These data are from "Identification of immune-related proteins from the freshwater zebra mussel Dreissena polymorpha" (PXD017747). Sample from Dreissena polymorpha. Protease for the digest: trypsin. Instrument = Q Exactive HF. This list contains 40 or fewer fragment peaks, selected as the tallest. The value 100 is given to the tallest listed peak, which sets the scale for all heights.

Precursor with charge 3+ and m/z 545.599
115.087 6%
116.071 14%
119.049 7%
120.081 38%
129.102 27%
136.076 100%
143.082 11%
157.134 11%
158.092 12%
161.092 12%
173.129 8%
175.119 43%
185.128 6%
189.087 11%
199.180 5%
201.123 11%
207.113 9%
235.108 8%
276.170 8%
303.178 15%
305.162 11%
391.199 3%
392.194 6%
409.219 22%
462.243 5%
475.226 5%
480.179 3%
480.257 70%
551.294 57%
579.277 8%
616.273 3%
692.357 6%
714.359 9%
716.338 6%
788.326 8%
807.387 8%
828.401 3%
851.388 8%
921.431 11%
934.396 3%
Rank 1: STFKDIDNYAASFR - 99%
Modifications: none
Elemental formula: C73H107N19O24
Share of listed intensity explained: 77%
Bonds covered: 9 of 13
Protein match: Uncharacterized protein (DPMN_085285, A0A9D3YCG8)
Residues: 495-508
Order not shown by the fragments: S1-T2, F3-D5, S12-F13
Marked peaks: int AA-CO 115.087; immonium F 120.081; immonium Y 136.076; int AA 143.082; y1-NH3 158.092; a2 161.092; y1 175.119; b2 189.087; int YA-CO 207.113; int YA 235.108; int FK 276.170; y2-NH3 305.162; int FKD 391.199; y3-NH3 392.194; y3 409.219; y4-H2O 462.243; y4 480.257; y5 551.294; b5 579.277; b6 692.357; y6 714.359; b7 807.387; y7 828.401; b8 921.431